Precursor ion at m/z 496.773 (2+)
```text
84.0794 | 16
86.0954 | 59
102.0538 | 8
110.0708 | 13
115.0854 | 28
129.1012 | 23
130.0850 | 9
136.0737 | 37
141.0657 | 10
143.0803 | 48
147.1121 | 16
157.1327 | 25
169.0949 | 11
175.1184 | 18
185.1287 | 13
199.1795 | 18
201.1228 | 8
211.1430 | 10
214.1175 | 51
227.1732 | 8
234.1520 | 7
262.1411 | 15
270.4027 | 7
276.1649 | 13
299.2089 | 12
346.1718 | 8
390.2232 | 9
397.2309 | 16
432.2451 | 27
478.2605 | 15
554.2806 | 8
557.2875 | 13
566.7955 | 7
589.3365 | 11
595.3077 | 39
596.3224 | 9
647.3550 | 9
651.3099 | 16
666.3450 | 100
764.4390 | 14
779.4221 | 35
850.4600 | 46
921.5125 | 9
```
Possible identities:
#1 AAAIAYGLDK (65%)
#2 AAALAYGLDK (35%)
The I/L forms fit the peaks equally well.
Ion assignments under the best match:
666.3450: y6
86.0954: imm(L/I)
214.1175: b3
143.0803: b2
850.4600: y8
595.3077: y5
136.0737: imm(Y)
779.4221: y7
115.0854: a2
432.2451: y4
157.1327: internal-AI-CO
129.1012: y1-H2O
147.1121: y1
84.0794: imm(K-NH3)
262.1411: y2
185.1287: internal-AI
130.0850: y1-NH3
390.2232: y7^2+
921.5125: y9

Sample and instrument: Conditions of this sample: organism: Saccharomyces cerevisiae. Protease used: trypsin. The fragments were produced by HCD.